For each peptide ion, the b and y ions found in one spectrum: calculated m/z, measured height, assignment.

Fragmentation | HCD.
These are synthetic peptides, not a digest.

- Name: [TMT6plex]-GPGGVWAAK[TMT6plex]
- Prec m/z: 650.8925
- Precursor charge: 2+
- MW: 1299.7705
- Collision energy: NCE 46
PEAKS
> (1014.593 8) <y(8)>
> (925.509 5) <b(8)>
> (917.541 6) <y(7)>
> (860.519 6) <y(6)>
> (854.472 24) <b(7)>
> (783.435 40) <b(6)>
> (704.429 38) <y(4)>
> (597.356 78) <b(5)>
> (518.350 55) <y(3)>
> (498.287 100) <b(4)>
> (447.313 57) <y(2)>
> (441.266 29) <b(3)>
> (384.244 5) <b(2)>
> (376.276 79) <y(1)>
> (287.192 85) <b(1)>

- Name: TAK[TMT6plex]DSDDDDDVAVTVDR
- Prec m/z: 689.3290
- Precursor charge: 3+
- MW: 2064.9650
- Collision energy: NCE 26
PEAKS
> (1477.649 2) <b(12)>
> (1421.603 2) <y(13)>
> (1334.571 7) <y(12)>
> (1307.544 10) <b(10)>
> (1219.544 10) <y(11)>
> (1104.517 8) <y(10)>
> (989.490 13) <y(9)>
> (962.463 3) <b(7)>
> (947.447 13) <y(15)^2>
> (874.463 17) <y(8)>
> (847.436 7) <b(6)>
> (788.862 3) <b(13)^2>
> (759.436 21) <y(7)>
> (732.409 6) <b(5)>
> (703.810 18) <b(11)^2>
> (660.367 100) <y(6)>
> (654.275 72) <b(10)^2>
> (645.377 9) <b(4)>
> (596.762 17) <b(9)^2>
> (589.330 43) <y(5)>
> (539.249 14) <b(8)^2>
> (530.350 15) <b(3)>
> (490.262 41) <y(4)>
> (481.735 10) <b(7)^2>
> (424.222 11) <b(6)^2>
> (389.214 8) <y(3)>
> (366.708 3) <b(5)^2>
> (323.192 2) <b(4)^2>
> (290.146 6) <y(2)>
> (265.679 1) <b(3)^2>
> (175.119 13) <y(1)>
> (173.092 7) <b(2)>

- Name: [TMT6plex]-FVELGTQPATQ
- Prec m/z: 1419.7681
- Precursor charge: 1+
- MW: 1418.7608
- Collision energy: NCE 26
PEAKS
> (1273.699 21) <b(10)>
> (1172.651 15) <b(9)>
> (1101.614 2) <b(8)>
> (1043.537 1) <y(10)>
> (1004.561 100) <b(7)>
> (944.468 2) <y(9)>
> (876.503 19) <b(6)>
> (815.426 3) <y(8)>
> (775.455 10) <b(5)>
> (718.434 20) <b(4)>
> (605.350 12) <b(3)>
> (544.273 2) <y(5)>
> (476.307 5) <b(2)>
> (416.214 8) <y(4)>
> (377.239 3) <b(1)>

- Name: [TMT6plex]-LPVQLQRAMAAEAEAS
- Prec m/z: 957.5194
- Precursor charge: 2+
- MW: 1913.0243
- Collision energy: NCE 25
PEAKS
> (1571.785 23) <y(15)>
> (1337.792 3) <b(10)>
> (1266.755 3) <b(9)>
> (1134.521 3) <y(11)>
> (908.577 3) <b(6)>
> (904.998 100) <b(15)^2>
> (869.480 84) <b(14)^2>
> (804.958 26) <b(13)^2>
> (786.396 11) <y(15)^2>
> (780.518 4) <b(5)>
> (769.440 51) <b(12)^2>
> (704.918 10) <b(11)^2>
> (669.400 5) <b(10)^2>
> (648.284 2) <y(7)>
> (633.881 6) <b(9)^2>
> (577.246 4) <y(6)>
> (539.375 5) <b(3)>
> (506.209 3) <y(5)>
> (343.254 83) <b(1)>
> (177.087 2) <y(2)>

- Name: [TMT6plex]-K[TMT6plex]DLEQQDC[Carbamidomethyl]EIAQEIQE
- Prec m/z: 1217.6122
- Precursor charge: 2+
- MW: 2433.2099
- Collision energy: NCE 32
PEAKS
> (1788.920 1) <b(11)>
> (1717.883 3) <b(10)>
> (1604.799 6) <b(9)>
> (1475.756 2) <b(8)>
> (1315.726 12) <b(7)>
> (1200.699 6) <b(6)>
> (1144.086 3) <b(15)^2>
> (1080.056 7) <b(14)^2>
> (1072.640 9) <b(5)>
> (1023.514 37) <b(13)^2>
> (958.993 30) <b(12)^2>
> (944.582 14) <b(4)>
> (894.964 41) <b(11)^2>
> (859.445 61) <b(10)^2>
> (815.539 6) <b(3)>
> (802.903 100) <b(9)^2>
> (738.382 16) <b(8)^2>
> (717.341 2) <y(6)>
> (702.455 29) <b(2)>
> (646.304 4) <y(5)>
> (587.428 12) <b(1)>
> (389.203 9) <y(3)>
> (276.119 21) <y(2)>

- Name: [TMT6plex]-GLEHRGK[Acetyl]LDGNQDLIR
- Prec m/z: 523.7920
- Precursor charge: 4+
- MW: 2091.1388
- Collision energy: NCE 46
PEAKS
> (879.500 14) <b(6)>
> (815.437 3) <y(7)>
> (724.894 3) <b(11)^2>
> (667.873 6) <b(10)^2>
> (666.377 10) <b(4)>
> (644.373 8) <y(5)>
> (639.362 18) <b(9)^2>
> (581.848 3) <b(8)^2>
> (529.318 42) <b(3)>
> (525.306 32) <b(7)^2>
> (516.314 33) <y(4)>
> (440.254 18) <b(6)^2>
> (426.577 2) <b(9)^3>
> (411.743 14) <b(5)^2>
> (401.287 72) <y(3)>
> (400.276 27) <b(2)>
> (350.540 7) <b(7)^3>
> (333.692 4) <b(4)^2>
> (293.838 2) <b(6)^3>
> (288.203 63) <y(2)>
> (287.192 19) <b(1)>
> (175.119 100) <y(1)>

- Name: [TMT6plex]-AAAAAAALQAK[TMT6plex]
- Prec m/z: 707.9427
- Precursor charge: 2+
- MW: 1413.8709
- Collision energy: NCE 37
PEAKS
> (1114.678 20) <y(10)>
> (1043.641 17) <y(9)>
> (1039.610 8) <b(10)>
> (972.604 25) <y(8)>
> (968.573 27) <b(9)>
> (901.567 29) <y(7)>
> (840.514 41) <b(8)>
> (830.530 33) <y(6)>
> (759.493 36) <y(5)>
> (727.430 100) <b(7)>
> (688.456 39) <y(4)>
> (656.393 89) <b(6)>
> (585.356 91) <b(5)>
> (575.371 47) <y(3)>
> (514.319 90) <b(4)>
> (447.313 68) <y(2)>
> (443.282 85) <b(3)>
> (376.276 96) <y(1)>
> (372.244 73) <b(2)>
> (301.207 70) <b(1)>

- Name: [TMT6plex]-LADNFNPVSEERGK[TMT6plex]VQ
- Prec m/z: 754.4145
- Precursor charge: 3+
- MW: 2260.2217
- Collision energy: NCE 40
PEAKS
> (1471.807 4) <y(11)>
> (1357.764 17) <y(10)>
> (1316.668 3) <b(10)>
> (1260.711 3) <y(9)>
> (1187.626 2) <b(9)>
> (1161.642 12) <y(8)>
> (1100.594 4) <b(8)>
> (1074.610 3) <y(7)>
> (1008.549 2) <b(14)^2>
> (1001.525 3) <b(7)>
> (959.995 8) <y(15)^2>
> (945.568 6) <y(6)>
> (924.476 4) <y(14)^2>
> (904.473 50) <b(6)>
> (866.963 17) <y(13)^2>
> (829.920 1) <b(13)^2>
> (816.525 5) <y(5)>
> (809.941 5) <y(12)^2>
> (801.410 2) <b(12)^2>
> (790.430 34) <b(5)>
> (736.407 7) <y(11)^2>
> (679.385 20) <y(10)^2>
> (660.424 27) <y(4)>
> (643.361 72) <b(4)>
> (630.859 1) <y(9)^2>
> (603.403 6) <y(3)>
> (581.325 4) <y(8)^2>
> (537.809 2) <y(7)^2>
> (529.318 100) <b(3)>
> (473.288 29) <y(6)^2>
> (414.291 41) <b(2)>
> (408.766 24) <y(5)^2>
> (343.254 89) <b(1)>
> (246.145 6) <y(2)>
> (147.076 11) <y(1)>